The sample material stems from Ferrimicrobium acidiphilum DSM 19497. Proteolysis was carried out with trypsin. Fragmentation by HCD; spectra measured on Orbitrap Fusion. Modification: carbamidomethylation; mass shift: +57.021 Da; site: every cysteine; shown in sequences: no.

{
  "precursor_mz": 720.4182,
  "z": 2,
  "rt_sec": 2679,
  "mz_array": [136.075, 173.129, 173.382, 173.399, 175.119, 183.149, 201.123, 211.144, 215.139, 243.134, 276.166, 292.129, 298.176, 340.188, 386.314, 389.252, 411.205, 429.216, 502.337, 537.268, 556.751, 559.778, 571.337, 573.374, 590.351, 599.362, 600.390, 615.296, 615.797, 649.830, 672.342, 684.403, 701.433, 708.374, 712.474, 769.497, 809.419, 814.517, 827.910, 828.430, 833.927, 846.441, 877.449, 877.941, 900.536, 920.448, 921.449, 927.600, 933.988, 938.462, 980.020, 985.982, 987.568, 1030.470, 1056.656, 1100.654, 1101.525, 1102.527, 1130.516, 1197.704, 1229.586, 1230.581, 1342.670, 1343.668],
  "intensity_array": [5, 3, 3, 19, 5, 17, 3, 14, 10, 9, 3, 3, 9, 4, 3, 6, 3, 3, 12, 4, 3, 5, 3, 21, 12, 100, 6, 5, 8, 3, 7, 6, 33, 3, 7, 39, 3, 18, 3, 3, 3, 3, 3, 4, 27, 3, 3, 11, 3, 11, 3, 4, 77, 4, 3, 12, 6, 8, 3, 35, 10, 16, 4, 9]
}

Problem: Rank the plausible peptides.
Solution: LEPLSMGLPTILR, probability 98%

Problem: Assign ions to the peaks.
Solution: [(173.129, "LS-CO internal"), (175.119, "y1"), (183.149, "PL-CO internal"), (201.123, "LS internal"), (211.144, "PL internal"), (215.139, "a2"), (243.134, "b2"), (298.176, "PLS internal"), (340.188, "b3"), (429.216, "PLSM internal"), (502.337, "y4"), (590.351, "y11-H2O²⁺"), (599.362, "y11²⁺"), (712.474, "y6"), (769.497, "y7"), (900.536, "y8"), (987.568, "y9"), (1100.654, "y10"), (1197.704, "y11")]

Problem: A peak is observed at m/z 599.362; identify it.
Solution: m/z 599.362 is assigned as y11²⁺, that is, the last 11 residues (PLSMGLPTILR), charge 2+.

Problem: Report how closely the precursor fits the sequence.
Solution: The calculated m/z equals 720.4182; accordingly, the error equals +0.1 ppm.

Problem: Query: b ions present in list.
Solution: b2 and b3.